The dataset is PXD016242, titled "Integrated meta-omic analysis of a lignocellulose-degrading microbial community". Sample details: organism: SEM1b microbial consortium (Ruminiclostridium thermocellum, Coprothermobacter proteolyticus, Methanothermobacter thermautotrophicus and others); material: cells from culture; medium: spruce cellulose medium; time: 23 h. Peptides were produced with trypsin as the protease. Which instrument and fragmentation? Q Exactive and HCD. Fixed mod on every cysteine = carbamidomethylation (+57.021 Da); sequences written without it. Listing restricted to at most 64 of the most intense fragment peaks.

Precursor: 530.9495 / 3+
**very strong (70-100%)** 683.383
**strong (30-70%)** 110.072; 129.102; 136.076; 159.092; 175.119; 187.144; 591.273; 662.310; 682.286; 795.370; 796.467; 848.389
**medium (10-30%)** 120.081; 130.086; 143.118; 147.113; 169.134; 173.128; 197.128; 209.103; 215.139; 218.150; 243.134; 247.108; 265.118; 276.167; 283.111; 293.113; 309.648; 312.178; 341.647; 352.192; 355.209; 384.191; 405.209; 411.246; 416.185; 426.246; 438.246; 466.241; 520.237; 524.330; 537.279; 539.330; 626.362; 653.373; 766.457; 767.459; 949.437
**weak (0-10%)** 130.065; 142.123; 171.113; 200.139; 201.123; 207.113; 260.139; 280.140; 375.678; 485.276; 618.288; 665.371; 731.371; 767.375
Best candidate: M(+15.99)YKQDILGSIAHAK [firm, 99%]
Modified residues: oxidation on M1
Theoretical neutral mass: 1589.8236 Da
Explained intensity: 43%
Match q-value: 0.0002
Protein's organism: Acetivibrio thermocellus
Measured neutral mass: 1589.827 Da
Order not fixed by the main ion series: M1-D5
Peak identities: 683.383 y7, 682.286 b5, 136.076 Y immonium, 795.370 b6, 110.072 H immonium, 129.102 y1-H2O, 796.467 y8, 355.209 y3, 426.246 y4, 147.113 y1, 341.647 b5(2+), 626.362 y6, 283.111 a2, 130.086 y1-NH3, 247.108 b2-CH4SO, 539.330 y5, 218.150 y2, 665.371 y7-H2O, 201.123 y2-NH3, 618.288 b5-CH4SO, 731.371 b6-CH4SO, 767.375 a6, 280.140 int(AHA), 200.139 y2-H2O